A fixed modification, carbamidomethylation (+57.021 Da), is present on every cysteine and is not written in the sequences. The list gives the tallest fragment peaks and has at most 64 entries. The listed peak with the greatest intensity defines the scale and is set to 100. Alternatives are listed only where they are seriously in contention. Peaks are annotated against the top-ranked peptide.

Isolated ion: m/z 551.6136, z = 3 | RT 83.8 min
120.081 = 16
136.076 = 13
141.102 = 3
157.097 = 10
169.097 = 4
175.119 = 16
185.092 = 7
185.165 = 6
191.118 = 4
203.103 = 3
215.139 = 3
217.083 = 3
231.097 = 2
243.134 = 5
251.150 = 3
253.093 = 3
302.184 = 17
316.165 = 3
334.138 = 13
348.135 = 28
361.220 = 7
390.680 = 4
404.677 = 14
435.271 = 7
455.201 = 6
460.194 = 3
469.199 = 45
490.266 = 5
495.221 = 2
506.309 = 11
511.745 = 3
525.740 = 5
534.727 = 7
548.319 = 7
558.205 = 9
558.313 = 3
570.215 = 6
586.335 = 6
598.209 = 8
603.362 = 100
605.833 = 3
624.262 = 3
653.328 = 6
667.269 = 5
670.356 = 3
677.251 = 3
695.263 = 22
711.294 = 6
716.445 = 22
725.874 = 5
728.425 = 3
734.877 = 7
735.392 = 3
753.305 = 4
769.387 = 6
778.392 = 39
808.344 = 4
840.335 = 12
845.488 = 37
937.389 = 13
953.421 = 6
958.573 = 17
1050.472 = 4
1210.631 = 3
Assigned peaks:
- y1 +R, 175.119
- y3 +FL, 435.271
- y4 +A, 506.309
- y5 +P, 603.362
- y5(2+), 302.184
- y6 +I, 716.445
- y7 +E, 845.488
- y8 +L, 958.573
- y9(2+) +H, 548.319
- y10(2+) +D, 605.833
- y11(2+) +E, 670.356
- y12(2+) +E, 734.877
- y13(2+) +S, 778.392
- b2 +PS, 185.092
- b5 +EED, 558.205
- b6 +H, 695.263
- b6(2+), 348.135
- b7 +L, 808.344
- b7(2+), 404.677
- b8 +E, 937.389
- b8(2+), 469.199
- b9 +I, 1050.472
- b9(2+), 525.740
- y5-NH3, 586.335
- y12-H2O(2+), 725.874
- y13-H2O(2+), 769.387
- b6-H2O, 677.251
- b8-H2O(2+), 460.194
- a2, 157.097
- a6, 667.269
- internal PA-CO, 141.102
- internal PA, 169.097
- internal LE-CO, 215.139
- internal SE, 217.083
- internal LE, 243.134
- internal HL, 251.150
- internal DH, 253.093
- internal PAF, 316.165
- internal EDHL, 495.221
- F immonium, 120.081
Possible sequences:
* PSEEDHLEIPAFLR, probability 99%
Modified residues: none
Molecular formula: C74H113N19O24
Share of listed intensity explained: 79%
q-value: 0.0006
Protein match: Cell division protein FtsZ (ftsZ, A0ABX6EKB3)
Protein positions: 526-539
Stretches of unproven order: F12-L13

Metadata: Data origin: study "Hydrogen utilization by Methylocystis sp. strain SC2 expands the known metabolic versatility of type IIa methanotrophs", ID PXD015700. The sample was sourced from Methylocystis hydrogenophila. Conditions of this sample: strain: SC2; material: cells. Protease: trypsin. Spectra from Q Exactive.